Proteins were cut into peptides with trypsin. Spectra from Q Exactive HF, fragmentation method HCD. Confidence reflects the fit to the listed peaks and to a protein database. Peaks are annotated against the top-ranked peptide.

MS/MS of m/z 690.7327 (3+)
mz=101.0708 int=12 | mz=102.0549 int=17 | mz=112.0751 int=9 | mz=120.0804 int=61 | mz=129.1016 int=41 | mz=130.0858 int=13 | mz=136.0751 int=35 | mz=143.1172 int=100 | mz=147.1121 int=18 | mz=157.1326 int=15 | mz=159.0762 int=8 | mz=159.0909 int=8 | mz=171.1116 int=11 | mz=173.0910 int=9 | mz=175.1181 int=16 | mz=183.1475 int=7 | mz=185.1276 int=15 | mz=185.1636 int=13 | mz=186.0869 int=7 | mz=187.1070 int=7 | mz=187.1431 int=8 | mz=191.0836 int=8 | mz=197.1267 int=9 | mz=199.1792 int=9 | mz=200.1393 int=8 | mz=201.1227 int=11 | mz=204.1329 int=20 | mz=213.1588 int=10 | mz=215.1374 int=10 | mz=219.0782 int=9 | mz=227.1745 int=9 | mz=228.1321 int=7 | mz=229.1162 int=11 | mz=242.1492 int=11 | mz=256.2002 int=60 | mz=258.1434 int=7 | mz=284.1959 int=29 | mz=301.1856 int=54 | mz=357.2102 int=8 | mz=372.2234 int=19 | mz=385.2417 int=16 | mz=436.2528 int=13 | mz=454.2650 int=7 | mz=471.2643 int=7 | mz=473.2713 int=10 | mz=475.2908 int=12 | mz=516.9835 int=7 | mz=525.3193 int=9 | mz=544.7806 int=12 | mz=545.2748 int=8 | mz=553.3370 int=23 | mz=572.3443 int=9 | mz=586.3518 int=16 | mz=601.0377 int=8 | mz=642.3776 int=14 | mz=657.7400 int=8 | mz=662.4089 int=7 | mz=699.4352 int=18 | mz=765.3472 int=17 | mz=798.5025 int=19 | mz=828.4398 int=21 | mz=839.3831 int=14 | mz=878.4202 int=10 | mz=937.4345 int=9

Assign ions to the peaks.
147.1121 [y1 +K], 204.1329 [y2 +G], 301.1856 [y3 +P], 372.2234 [y4 +A], 473.2713 [y5 +T], 586.3518 [y6 +L], 699.4352 [y7 +L], 798.5025 [y8 +V], 171.1116 [b1 +[Carbamidomethyl]-I], 284.1959 [b2 +I], 385.2417 [b3 +T], 642.3776 [b6 +SVA], 828.4398 [b8 +AD], 129.1016 [y1-H2O], 130.0858 [y1-NH3], 187.1070 [y2-NH3], 228.1321 [y5-H2O++], 454.2650 [b4-H2O], 143.1172 [a1], 256.2002 [a2], 157.1326 [int AL-CO], 173.0910 [int TA], 185.1276 [int AL], 185.1636 [int LV-CO], 187.1431 [int IT-CO], 191.0836 [int M[Oxidation]A-CO], 197.1267 [int IT-H2O], 199.1792 [int LL-CO], 201.1227 [int DI-CO], 213.1588 [int LV], 215.1374 [int IT], 219.0782 [int M[Oxidation]A], 227.1745 [int LL], 229.1162 [int DI], 242.1492 [int VAA], 258.1434 [int SVA]

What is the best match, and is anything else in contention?
- [Carbamidomethyl]-IITSVAADIM[Oxidation]ALVLLTAPGK - 85%
- other - 15%

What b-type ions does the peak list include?
b1, b2, b3, b6 and b8.